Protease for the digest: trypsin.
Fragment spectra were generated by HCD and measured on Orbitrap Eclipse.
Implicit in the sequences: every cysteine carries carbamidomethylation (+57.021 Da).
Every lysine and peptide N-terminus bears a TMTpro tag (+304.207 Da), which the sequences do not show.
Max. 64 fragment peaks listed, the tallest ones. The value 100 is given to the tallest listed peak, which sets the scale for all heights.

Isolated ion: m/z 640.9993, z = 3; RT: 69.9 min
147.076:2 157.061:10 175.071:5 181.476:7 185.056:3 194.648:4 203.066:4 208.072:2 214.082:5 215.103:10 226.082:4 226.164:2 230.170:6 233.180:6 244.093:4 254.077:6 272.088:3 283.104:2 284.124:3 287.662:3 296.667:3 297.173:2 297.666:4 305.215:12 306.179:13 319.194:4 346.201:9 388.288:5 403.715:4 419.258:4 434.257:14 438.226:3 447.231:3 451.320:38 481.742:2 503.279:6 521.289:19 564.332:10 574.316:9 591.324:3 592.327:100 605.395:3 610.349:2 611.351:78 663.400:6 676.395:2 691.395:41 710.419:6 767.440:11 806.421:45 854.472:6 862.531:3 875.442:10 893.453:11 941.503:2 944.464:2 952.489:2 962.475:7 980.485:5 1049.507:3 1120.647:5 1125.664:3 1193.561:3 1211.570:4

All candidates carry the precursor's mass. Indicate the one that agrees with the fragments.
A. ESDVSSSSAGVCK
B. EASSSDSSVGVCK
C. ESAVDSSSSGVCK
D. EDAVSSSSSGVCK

Best fit: C

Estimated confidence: very high
Peak identities: 147.076 [int SS-CO] | 157.061 [int SS-H2O] | 175.071 [int SS] | 185.056 [int DS-H2O] | 203.066 [int DS] | 215.103 [int VD] | 226.164 [y1²⁺] | 297.666 [y2-NH3²⁺] | 305.215 [intact tag] | 306.179 [y2²⁺] | 434.257 [b1] | 451.320 [y1] | 503.279 [b2-H2O] | 521.289 [b2] | 564.332 [a3] | 574.316 [b3-H2O] | 592.327 [b3] | 611.351 [y2] | 663.400 [a4] | 691.395 [b4] | 710.419 [y3] | 767.440 [y4] | 806.421 [b5] | 854.472 [y5] | 875.442 [b6-H2O] | 893.453 [b6] | 941.503 [y6] | 952.489 [a7] | 962.475 [b7-H2O] | 980.485 [b7] | 1049.507 [b8-H2O] | 1193.561 [b10-H2O] | 1211.570 [b10]